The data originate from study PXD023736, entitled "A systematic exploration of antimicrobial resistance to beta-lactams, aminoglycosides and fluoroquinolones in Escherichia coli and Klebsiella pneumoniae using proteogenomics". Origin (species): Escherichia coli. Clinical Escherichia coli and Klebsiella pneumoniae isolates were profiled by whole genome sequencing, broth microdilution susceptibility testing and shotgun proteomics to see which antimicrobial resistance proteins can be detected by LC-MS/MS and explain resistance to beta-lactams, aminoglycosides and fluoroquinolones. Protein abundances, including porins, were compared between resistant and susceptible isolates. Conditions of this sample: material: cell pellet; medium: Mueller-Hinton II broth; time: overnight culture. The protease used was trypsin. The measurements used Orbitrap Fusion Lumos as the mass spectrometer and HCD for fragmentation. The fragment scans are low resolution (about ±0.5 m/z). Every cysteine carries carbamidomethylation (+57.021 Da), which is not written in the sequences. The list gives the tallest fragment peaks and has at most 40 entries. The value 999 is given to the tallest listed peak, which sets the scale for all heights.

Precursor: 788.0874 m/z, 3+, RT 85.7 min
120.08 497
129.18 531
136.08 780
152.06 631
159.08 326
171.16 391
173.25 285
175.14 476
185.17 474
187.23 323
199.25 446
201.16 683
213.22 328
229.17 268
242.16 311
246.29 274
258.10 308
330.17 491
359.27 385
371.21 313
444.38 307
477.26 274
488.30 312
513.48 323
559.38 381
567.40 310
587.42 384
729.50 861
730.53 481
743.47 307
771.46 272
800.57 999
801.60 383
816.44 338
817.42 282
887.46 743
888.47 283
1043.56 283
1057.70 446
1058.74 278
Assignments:
ion	m/z
y2	246.29
y3	359.27
y4	488.30
y5	559.38
y7	729.50
y8	800.57
y11	1057.70
b2	199.25
b3	330.17
b4	477.26
b7	816.44
b8	887.46
y1-18	129.18
y2-17	229.17
b10-18	1043.56
a2	171.16
y7 M+1	730.53
y8 M+1	801.60
b8 M+1	888.47
y11 M+1	1058.74
Suggested sequence: VVMM[Oxidation]PLEASSLMGSIAGIAELVK, 0.85 / VVM[Oxidation]MPLEASSLMGSIAGIAELVK, 0.10
Calculated mass: 2361.2358 Da
Precursor mass error: +1.9 ppm
Share of listed intensity explained: 53%
Bonds covered: 12 of 22
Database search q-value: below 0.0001
Source protein: Protein QmcA (qmcA, P0AA55)
Organism: Escherichia coli
Stretches of unproven order: P5-E7, S9-M12, G13-I15, G17-I18, V22-K23